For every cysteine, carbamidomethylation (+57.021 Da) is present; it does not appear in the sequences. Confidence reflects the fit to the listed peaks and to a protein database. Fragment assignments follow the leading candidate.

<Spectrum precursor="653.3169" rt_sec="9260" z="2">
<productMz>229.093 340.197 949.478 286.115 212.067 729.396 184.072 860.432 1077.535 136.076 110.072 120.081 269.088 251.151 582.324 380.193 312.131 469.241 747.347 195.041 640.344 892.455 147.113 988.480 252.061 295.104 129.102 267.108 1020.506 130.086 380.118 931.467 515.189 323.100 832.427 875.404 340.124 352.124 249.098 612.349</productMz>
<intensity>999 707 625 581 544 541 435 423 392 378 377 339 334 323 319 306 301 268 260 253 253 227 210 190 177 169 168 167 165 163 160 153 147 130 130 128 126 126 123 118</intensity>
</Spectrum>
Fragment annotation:
229.093 → b2
340.197 → y3
949.478 → y8
286.115 → b3
212.067 → b2-NH3
729.396 → y6
1077.535 → y10
136.076 → immonium Y
110.072 → immonium H
120.081 → immonium F
269.088 → b3-NH3
251.151 → HL internal
582.324 → y5
380.193 → LEH internal
469.241 → y4
892.455 → y7
267.108 → EH internal
1020.506 → y9
931.467 → y8-H2O
340.124 → b4-NH3
249.098 → EH-H2O internal
ID: NNGAGYFLEHLA
P(correct): 0.99
Next best: none in contention
Share of listed intensity explained: 67%
Bond coverage: 8 of 11
Species: Homo sapiens
Order not shown by the fragments: H10-A12

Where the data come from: The sample was taken from Homo sapiens. Recorded for this sample: material: colorectal tissue, microdissected cells (FFPE); clinical group: cancer. MS/MS fragmentation: HCD.